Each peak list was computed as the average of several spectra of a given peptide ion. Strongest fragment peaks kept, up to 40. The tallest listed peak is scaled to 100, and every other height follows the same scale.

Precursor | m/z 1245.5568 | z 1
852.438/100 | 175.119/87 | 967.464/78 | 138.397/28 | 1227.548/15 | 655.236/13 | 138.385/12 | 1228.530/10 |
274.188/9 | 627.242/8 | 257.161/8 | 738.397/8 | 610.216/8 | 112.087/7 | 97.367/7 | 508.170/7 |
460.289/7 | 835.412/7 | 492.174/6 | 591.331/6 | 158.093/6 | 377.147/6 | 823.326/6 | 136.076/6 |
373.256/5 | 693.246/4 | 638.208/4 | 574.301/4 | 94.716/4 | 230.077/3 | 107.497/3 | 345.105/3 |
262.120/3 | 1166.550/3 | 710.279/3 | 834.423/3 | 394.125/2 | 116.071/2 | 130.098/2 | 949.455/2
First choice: YDDNFMSVVR
Assignment confidence: very high
Modifications: none
Calculated mass: 1244.5496 Da
Explained intensity: 81%
Protein match: D-galactose/methyl-galactoside binding periplasmic protein MglB (mglB, P0AEE5)
Residues: 35-44
Protein's organism: Escherichia coli
Residues whose order the peaks leave open: Y1-D2
Explained peaks: 112.087 (imm R-NH3) | 136.076 (imm Y) | 175.119 (y1) | 230.077 (internal DN) | 262.120 (internal NF) | 274.188 (y2) | 345.105 (internal DDN) | 373.256 (y3) | 377.147 (internal DNF) | 394.125 (b3) | 460.289 (y4) | 492.174 (internal DDNF) | 508.170 (b4) | 574.301 (y5-NH3) | 591.331 (y5) | 627.242 (a5) | 638.208 (b5-NH3) | 655.236 (b5) | 738.397 (y6) | 834.423 (y7-H2O) | 835.412 (y7-NH3) | 852.438 (y7) | 949.455 (y8-H2O) | 967.464 (y8) | 1227.548 (precursor-H2O) | 1228.530 (precursor-NH3)

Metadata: The sample was sourced from Escherichia coli. Peptide fragmentation: HCD.